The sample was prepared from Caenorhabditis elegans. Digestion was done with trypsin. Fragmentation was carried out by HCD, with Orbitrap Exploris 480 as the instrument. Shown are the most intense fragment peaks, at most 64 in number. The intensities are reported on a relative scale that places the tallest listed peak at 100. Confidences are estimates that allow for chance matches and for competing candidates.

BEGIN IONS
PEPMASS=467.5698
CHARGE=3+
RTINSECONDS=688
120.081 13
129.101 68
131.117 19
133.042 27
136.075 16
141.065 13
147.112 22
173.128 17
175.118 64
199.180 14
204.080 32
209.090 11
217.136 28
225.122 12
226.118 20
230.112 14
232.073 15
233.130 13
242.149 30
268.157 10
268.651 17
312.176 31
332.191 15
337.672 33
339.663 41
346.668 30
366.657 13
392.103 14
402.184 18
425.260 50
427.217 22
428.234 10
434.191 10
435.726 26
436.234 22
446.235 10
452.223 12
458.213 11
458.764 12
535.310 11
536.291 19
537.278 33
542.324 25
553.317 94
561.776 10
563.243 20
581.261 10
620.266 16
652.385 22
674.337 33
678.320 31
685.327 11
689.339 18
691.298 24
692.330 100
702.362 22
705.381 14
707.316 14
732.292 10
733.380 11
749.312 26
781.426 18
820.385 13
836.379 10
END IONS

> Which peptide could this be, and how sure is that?
DKM[Oxidation]TQEVQIHR, probability 98%

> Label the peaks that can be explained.
- y4, 553.317
- y1, 175.118
- y3, 425.260
- y2, 312.176
- b6, 749.312
- y5, 652.385
- b2-H2O, 226.118
- y4-NH3, 536.291
- y6, 781.426
- y4-NH3++, 268.651
- b5, 620.266
- y4-H2O, 535.310
- prec-CH4SO+++, 446.235

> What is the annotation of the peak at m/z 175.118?
m/z 175.118 is identified as y1, representing the last residue (R), charge 1+.

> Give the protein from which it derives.
Serine/threonine-protein kinase plk-1 (plk-1, P34331), residues 81 to 91.

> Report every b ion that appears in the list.
b5 and b6.

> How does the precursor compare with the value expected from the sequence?
Compared with the calculated m/z (467.5699), the error amounts to -0.2 ppm.